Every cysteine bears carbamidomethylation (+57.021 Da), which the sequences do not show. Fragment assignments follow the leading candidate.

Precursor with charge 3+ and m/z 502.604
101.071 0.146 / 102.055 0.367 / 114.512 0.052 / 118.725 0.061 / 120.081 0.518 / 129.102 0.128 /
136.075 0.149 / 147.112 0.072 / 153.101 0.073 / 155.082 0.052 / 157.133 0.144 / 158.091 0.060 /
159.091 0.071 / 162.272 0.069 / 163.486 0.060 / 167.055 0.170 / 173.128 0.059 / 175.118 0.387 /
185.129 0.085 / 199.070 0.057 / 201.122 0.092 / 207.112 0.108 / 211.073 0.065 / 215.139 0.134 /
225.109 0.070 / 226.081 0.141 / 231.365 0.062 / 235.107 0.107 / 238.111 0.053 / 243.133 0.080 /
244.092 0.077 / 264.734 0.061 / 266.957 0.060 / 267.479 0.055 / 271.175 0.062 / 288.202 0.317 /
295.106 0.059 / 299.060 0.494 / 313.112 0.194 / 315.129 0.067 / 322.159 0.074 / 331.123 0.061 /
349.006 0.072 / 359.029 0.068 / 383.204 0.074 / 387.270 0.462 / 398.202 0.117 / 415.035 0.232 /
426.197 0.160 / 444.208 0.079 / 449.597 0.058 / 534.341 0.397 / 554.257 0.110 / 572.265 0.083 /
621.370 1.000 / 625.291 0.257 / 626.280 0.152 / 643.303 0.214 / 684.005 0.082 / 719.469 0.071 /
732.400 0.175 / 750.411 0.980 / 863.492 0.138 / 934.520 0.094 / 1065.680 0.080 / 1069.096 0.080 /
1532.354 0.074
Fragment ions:
* 175.118 = y1
* 288.202 = y2
* 387.270 = y3
* 534.341 = y4
* 621.370 = y5
* 750.411 = y6
* 863.492 = y7
* 244.092 = b2
* 331.123 = b3
* 444.208 = b4
* 572.265 = b5
* 643.303 = b6
* 158.091 = y1-17
* 271.175 = y2-17
* 732.400 = y6-18
* 226.081 = b2-18
* 313.112 = b3-18
* 426.197 = b4-18
* 554.257 = b5-18
* 625.291 = b6-18
* 626.280 = b6-17
* 102.055 = a1
* 157.133 = internal-AL-28
* 173.128 = internal-SL-28
* 185.129 = internal-AL
* 201.122 = internal-SL
* 207.112 = internal-SF-28
* 215.139 = internal-LE-28
* 235.107 = internal-SF
* 243.133 = internal-LE
* 101.071 = Q immonium
* 120.081 = F immonium
Best candidate: ENSLQALESFVLR
Match probability: 99%
Modified residues: none | Formula: C66H108N18O22 | Monoisotopic mass: 1504.7886 Da | Share of listed intensity explained: 69% | Backbone bonds with an ion: 11 of 12 | Residues whose order the peaks leave open: E1-N2

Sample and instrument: In terms of species, the sample is from Marchantia polymorpha. Sample conditions: run type: fraction series; material: thallus with rhizoids; pooled conditions: Tak-1, Tak-2, Mpfer-1, Mpmri-1; extract: strong cation exchange fractionation; fraction: SCX fraction 8. Proteolytic enzyme: trypsin. How were the spectra acquired? On Q Exactive Plus, using HCD.